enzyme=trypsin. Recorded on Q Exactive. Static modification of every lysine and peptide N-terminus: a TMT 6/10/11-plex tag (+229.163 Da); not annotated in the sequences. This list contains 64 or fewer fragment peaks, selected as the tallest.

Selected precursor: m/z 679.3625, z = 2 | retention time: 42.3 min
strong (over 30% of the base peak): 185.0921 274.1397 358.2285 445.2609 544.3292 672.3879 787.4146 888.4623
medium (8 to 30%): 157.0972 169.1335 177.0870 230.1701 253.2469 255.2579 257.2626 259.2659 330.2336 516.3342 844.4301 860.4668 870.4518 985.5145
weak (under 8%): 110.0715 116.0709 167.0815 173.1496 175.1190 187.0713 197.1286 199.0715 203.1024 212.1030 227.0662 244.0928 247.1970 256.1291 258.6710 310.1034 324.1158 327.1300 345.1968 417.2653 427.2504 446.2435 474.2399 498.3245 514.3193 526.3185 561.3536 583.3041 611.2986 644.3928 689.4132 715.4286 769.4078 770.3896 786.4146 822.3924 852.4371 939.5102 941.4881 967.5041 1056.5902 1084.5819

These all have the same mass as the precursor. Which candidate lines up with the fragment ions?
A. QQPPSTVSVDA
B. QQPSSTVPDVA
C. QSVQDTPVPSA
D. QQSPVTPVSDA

C (QSVQDTPVPSA).

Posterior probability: 99%
Peak assignments: 157.0972 [int PS-28], 167.0815 [int PS-18], 169.1335 [int PV-28], 177.0870 [y2], 185.0921 [int PS], 197.1286 [int PV], 230.1701 [cleaved tag], 244.0928 [int QD], 256.1291 [y3-18], 274.1397 [y3], 330.2336 [a1], 358.2285 [b1], 417.2653 [a2], 427.2504 [b2-18], 445.2609 [b2], 516.3342 [a3], 526.3185 [b3-18], 544.3292 [b3], 644.3928 [a4], 672.3879 [b4], 769.4078 [b5-18], 770.3896 [b5-17], 787.4146 [b5], 860.4668 [a6], 870.4518 [b6-18], 888.4623 [b6], 967.5041 [b7-18], 985.5145 [b7], 1056.5902 [a8], 1084.5819 [b8]